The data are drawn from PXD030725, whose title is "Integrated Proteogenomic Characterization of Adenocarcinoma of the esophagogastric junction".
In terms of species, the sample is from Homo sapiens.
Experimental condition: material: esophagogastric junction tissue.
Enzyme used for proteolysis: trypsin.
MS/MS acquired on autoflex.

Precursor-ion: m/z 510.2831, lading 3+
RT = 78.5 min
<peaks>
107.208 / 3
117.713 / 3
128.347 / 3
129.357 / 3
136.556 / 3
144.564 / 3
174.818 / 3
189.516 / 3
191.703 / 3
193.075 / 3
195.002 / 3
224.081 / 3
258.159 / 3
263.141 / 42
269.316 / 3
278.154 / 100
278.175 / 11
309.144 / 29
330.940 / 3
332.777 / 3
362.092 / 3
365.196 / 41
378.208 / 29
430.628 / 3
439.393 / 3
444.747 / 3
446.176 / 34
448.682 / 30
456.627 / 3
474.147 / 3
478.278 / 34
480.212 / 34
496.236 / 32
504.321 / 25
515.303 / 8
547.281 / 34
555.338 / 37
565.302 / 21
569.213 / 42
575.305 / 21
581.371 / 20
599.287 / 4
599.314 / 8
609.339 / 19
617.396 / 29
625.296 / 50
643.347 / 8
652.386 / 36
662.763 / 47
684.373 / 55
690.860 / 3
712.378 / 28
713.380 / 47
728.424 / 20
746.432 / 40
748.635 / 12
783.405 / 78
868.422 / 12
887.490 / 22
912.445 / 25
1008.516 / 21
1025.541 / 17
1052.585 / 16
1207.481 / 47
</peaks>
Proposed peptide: LNHLSFAELLKPF
Est. probability: 0.99
Mods: none
Precursor mass error: -11.4 ppm
Bonds covered: 8 of 12
Protein: Trafficking protein particle complex subunit 8 (TRAPPC8, Q9Y2L5)
Residues: 34-46
Observed mass: 1527.827 Da
Termini: one end was not made by the enzyme
Order not shown by the fragments: L1-H3, L10-K11, P12-F13
Annotation:
263.141 y2
365.196 b3
478.278 b4
504.321 y4
565.302 b5
617.396 y5
712.378 b6
728.424 y6-H2O
746.432 y6
783.405 b7
912.445 b8
1008.516 b9-NH3
1025.541 b9